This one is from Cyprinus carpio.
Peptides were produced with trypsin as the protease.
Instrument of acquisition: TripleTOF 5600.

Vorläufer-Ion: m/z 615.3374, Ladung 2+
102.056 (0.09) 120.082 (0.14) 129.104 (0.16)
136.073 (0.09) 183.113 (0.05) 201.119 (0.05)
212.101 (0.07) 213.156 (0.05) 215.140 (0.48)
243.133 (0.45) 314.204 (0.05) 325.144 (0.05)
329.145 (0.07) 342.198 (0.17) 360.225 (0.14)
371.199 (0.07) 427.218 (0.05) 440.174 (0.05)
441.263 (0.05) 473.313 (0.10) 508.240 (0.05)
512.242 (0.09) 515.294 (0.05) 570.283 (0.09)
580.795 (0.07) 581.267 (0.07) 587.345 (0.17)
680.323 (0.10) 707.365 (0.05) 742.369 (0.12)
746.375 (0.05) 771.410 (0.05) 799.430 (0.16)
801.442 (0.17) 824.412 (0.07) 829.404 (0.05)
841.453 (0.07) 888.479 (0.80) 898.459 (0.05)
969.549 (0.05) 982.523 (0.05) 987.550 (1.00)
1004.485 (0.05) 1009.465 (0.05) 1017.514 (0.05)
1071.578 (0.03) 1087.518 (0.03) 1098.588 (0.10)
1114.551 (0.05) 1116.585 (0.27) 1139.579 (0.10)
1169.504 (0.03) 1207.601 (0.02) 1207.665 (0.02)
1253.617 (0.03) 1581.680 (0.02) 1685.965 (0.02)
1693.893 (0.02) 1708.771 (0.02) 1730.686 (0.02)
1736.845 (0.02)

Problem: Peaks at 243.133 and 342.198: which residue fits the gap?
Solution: The step is 99.065; valine (V) has residue mass 99.068 and matches it.

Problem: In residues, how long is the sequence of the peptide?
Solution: 11 residues long.

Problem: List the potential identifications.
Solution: IEVSDVNLNVK (0.99)

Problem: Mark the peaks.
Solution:
129.10: y1-H2O
215.14: a2
243.13: b2
314.20: a3
329.15: int DVN
342.20: b3
360.23: y3
473.31: y4
587.35: y5
801.44: y7
888.48: y8
969.55: y9-H2O
987.55: y9
1098.59: y10-H2O
1116.59: y10

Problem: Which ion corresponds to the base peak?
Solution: Peak at m/z 987.550, assigned y9: the last 9 residues (VSDVNLNVK), charge 1+.